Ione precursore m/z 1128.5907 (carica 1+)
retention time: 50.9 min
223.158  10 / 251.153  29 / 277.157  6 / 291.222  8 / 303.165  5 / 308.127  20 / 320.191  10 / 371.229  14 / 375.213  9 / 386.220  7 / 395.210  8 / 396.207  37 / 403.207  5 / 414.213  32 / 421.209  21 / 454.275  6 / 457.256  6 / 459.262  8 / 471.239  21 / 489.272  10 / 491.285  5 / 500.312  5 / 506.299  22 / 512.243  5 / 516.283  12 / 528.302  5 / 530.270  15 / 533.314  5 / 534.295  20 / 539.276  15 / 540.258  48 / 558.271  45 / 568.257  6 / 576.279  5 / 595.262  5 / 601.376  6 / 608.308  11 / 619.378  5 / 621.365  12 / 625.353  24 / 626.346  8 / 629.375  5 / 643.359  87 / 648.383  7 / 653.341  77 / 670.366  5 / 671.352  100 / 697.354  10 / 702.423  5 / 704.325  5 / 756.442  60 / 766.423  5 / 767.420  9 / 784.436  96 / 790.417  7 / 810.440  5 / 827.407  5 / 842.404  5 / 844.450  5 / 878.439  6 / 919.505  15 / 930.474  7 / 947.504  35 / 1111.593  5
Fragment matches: y7 878.439, b2 251.153, b3 414.213, b4 471.239, b5 558.271, b6 671.352, b7 784.436, b8 947.504, y6-H2O 697.354, b5-H2O 540.258, b6-H2O 653.341, b7-H2O 766.423, a2 223.158, a3 386.220, a5 530.270, a6 643.359, a7 756.442, a8 919.505, int. LY 277.157, int. YGS 308.127, int. GSLL 371.229, int. LYGS 421.209
Top hit: HLYGSLLYY
Confidence in the match: 99%
Chemical formula: C56H77N11O14
Mass error: +16.2 ppm
Share of listed intensity explained: 68%
Backbone bonds with an ion: 7 of 8
Protein's organism: Homo sapiens
Precursor neutral mass: 1127.583 Da
Stretches of unproven order: H1-L2

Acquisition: This sample is of Homo sapiens origin. Recorded for this sample: material: pancreatic islets; clinical group: non-diabetic donor; treatment: none (untreated); extract: HLA class I-bound peptides (W6/32 immunoprecipitation). No enzymatic digestion preceded the measurement of these peptides. MS used: timsTOF SCP.